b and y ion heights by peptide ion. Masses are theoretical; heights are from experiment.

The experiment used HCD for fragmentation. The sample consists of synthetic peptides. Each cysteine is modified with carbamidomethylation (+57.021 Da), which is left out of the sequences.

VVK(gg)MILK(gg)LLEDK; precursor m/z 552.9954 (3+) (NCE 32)
(147.113 22.0) y1
(199.144 29.0) b2
(262.140 62.0) y2
(391.182 29.0) y3
(430.248 20.0) y6^2
(441.282 10.0) b3
(486.790 19.0) y7^2
(504.266 72.0) y4
(617.350 100.0) y5
(685.407 20.0) b5
(729.921 88.0) y10^2
(779.455 26.0) y11^2
(859.488 61.0) y6
(972.572 35.0) y7
(1085.656 18.0) y8
(1216.697 21.0) y9

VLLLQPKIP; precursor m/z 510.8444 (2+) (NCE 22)
(116.071 73.0) y1
(213.160 43.0) b2
(229.155 7.0) y2
(326.244 25.0) b3
(404.768 14.0) y7^2
(439.328 11.0) b4
(453.313 10.0) b8^2
(454.302 35.0) y4
(461.310 4.0) y8^2
(567.386 21.0) b5
(582.361 15.0) y5
(695.445 20.0) y6
(792.534 17.0) b7
(808.529 46.0) y7
(905.618 100.0) b8
(921.613 4.0) y8

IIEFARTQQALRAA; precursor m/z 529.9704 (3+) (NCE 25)
(227.175 13.0) b2
(356.218 2.0) b3
(507.794 1.0) y9^2
(543.312 5.0) y10^2
(616.847 18.0) y11^2
(681.368 100.0) y12^2
(737.910 14.0) y13^2

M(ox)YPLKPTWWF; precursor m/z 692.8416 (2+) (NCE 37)
(166.086 100.0) y1
(311.106 80.0) b2
(352.166 71.0) y2
(408.159 49.0) b3
(521.243 19.0) b4
(538.245 18.0) y3
(649.338 7.0) b5
(736.345 96.0) y5
(847.438 22.0) b7
(864.440 44.0) y6
(977.524 8.0) y7
(1033.518 21.0) b8
(1074.577 49.0) y8

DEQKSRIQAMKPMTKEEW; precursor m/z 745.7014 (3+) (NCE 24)
(205.097 1.0) y1
(460.713 1.0) y7^2
(528.775 2.0) b9^2
(594.296 3.0) b10^2
(658.343 16.0) b11^2
(746.370 100.0) y12^2
(867.937 2.0) y14^2
(886.961 3.0) b15^2
(920.418 9.0) y7
(931.984 1.0) y15^2
(951.482 3.0) b16^2
(1016.004 3.0) b17^2